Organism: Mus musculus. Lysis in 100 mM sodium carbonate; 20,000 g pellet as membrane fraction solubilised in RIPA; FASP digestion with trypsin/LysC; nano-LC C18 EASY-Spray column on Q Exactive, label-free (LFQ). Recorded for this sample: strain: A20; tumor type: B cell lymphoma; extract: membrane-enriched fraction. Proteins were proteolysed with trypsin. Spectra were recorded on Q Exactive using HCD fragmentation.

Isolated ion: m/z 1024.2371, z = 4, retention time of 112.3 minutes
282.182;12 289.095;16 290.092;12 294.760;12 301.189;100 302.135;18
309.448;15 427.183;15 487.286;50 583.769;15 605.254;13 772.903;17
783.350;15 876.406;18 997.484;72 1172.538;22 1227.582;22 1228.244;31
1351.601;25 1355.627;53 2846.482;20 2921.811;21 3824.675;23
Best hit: ISVDPATSEHELIC[Carbamidomethyl]QAEGYPEAEVIWTNSDHQPVSGK - 60%
Neutral mass: 4092.919 Da
Assigned peaks:
282.182;12 [b_3-H2O] 289.095;16 [n/a] 290.092;12 [n/a] 294.760;12 [n/a] 301.189;100 [n/a] 302.135;18 [internal SVD]
309.448;15 [n/a] 427.183;15 [internal PEAE] 487.286;50 [y_5] 583.769;15 [b_11++] 605.254;13 [n/a] 772.903;17 [n/a]
783.350;15 [n/a] 876.406;18 [b_16++] 997.484;72 [y_18++] 1172.538;22 [n/a] 1227.582;22 [n/a] 1228.244;31 [n/a]
1351.601;25 [y_24++] 1355.627;53 [y_12] 2846.482;20 [n/a] 2921.811;21 [n/a] 3824.675;23 [n/a]